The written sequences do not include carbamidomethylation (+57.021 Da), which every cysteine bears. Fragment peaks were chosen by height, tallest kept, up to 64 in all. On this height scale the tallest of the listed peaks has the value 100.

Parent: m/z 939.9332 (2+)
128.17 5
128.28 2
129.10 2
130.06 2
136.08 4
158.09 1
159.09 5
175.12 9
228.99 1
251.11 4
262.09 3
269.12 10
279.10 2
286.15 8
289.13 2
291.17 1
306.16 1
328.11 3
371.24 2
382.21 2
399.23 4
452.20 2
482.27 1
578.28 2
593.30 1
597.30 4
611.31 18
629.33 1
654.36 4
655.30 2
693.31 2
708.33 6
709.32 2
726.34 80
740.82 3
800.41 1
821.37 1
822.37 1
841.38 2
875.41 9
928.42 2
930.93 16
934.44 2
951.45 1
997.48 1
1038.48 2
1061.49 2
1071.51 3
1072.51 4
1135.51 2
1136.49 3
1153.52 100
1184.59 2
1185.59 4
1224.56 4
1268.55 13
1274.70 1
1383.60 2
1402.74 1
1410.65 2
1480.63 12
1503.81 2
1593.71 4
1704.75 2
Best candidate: ERIPDDPQSWWYMR
Probability: 99%
Competing matches: n/a
Mass error: -0.0 ppm; Intensity explained: 84%; Bonds covered: 11 of 13; Precursor neutral mass: 1877.852 Da; Order not shown by the fragments: P4-D5, P7-Q8
Fragment assignments:
  136.08 imm Y
  158.09 y1-17
  159.09 imm W
  175.12 y1
  269.12 b2-17
  286.15 b2
  289.13 y2-17
  306.16 y2
  328.11 PDD internal
  371.24 a3
  382.21 b3-17
  399.23 b3
  452.20 y3-17
  482.27 RIPD internal
  593.30 b5-18
  611.31 b5
  655.30 y4
  708.33 b6-18
  726.34 b6
  740.82 y11^2
  841.38 y5
  875.41 y13^2
  928.42 y6
  930.93 precursor-18^2
  951.45 b8
  1038.48 b9
  1135.51 y8-18
  1136.49 y8-17
  1153.52 y8
  1224.56 b10
  1268.55 y9
  1410.65 b11
  1480.63 y11
  1593.71 y12
  1704.75 b13

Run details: Sample conditions: organism: Metallosphaera javensis; material: whole cells; treatment: none (host monoculture). Proteins were digested with trypsin. Precursors were fragmented using HCD; instrument: Orbitrap Exploris 480.